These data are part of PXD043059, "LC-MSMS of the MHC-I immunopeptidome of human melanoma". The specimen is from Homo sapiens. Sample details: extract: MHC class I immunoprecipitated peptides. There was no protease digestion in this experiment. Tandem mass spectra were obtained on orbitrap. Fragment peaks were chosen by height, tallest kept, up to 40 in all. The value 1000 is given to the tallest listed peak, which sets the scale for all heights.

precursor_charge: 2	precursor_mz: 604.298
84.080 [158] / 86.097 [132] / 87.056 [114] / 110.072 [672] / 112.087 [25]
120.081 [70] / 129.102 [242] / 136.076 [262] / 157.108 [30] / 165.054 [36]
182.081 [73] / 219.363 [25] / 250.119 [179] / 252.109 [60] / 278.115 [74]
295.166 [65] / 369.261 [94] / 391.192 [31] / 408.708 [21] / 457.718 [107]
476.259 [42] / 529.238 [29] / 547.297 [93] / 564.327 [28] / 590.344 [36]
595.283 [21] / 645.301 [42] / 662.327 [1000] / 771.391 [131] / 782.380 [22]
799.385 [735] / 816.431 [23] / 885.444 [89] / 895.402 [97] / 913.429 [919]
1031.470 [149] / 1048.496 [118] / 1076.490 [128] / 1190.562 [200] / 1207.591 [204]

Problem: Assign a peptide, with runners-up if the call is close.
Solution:
#1 RTFAADHNYL | 0.99

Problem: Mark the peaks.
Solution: 662.327 is b6 | 913.429 is b8 | 799.385 is b7 | 110.072 is immonium H | 136.076 is immonium Y | 1207.591 is p | 250.119 is int(NY-CO) | 86.097 is immonium L/I | 771.391 is a7 | 1076.490 is b9 | 1048.496 is a9 | 87.056 is immonium N | 547.297 is b5 | 278.115 is int(NY) | 120.081 is immonium F | 295.166 is y2 | 252.109 is int(HN) | 645.301 is b6-NH3 | 476.259 is b4 | 391.192 is b7-H2O++ | 529.238 is y4-NH3 | 112.087 is immonium R-NH3

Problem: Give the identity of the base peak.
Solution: The ion b6 accounts for m/z 662.327: the first 6 residues (RTFAAD), charge 1+.